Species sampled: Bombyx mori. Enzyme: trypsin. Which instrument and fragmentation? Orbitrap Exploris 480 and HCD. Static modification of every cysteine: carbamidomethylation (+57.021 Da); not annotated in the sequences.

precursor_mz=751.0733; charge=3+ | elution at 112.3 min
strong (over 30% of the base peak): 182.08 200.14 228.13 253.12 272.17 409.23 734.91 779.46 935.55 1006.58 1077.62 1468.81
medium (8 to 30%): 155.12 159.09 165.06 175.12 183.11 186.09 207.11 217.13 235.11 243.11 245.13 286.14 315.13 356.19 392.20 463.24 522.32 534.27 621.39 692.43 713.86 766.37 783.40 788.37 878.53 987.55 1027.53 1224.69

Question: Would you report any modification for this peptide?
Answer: Nope.

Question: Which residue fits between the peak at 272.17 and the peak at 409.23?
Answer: Delta = 137.06; match: histidine (H) (residue mass 137.06).

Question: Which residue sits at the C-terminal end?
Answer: R = arginine.

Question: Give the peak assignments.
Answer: y1 +R (175.12); y2 +P (272.17); y3 +H (409.23); y4 +I (522.32); y5 +V (621.39); y6 +A (692.43); y7 +S (779.46); y9 +GV (935.55); y10 +A (1006.58); y11 +A (1077.62); y12 +F (1224.69); y14 +PF (1468.81); y14++ (734.91); b2 +NL (228.13); b3 +Q (356.19); b7 (783.40); b9 +PF (1027.53); b7-NH3 (766.37); a2 (200.14); internal NA (186.09); internal PF-CO (217.13); internal QN (243.11); internal PF (245.13); internal NAE (315.13); internal PFF (392.20); internal PFFA (463.24); internal PFFAA (534.27)

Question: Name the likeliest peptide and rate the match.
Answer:
- NLQNAELPFFAAGVSAVIHPR (confidence 99%)

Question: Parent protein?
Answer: coproporphyrinogen oxidase (692932, A0A8R2R9N0), residues 181 to 201.

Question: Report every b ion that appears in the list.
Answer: b2, b3, b7 and b9.

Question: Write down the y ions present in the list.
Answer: y1, y2, y3, y4, y5, y6, y7, y9, y10, y11, y12 and y14.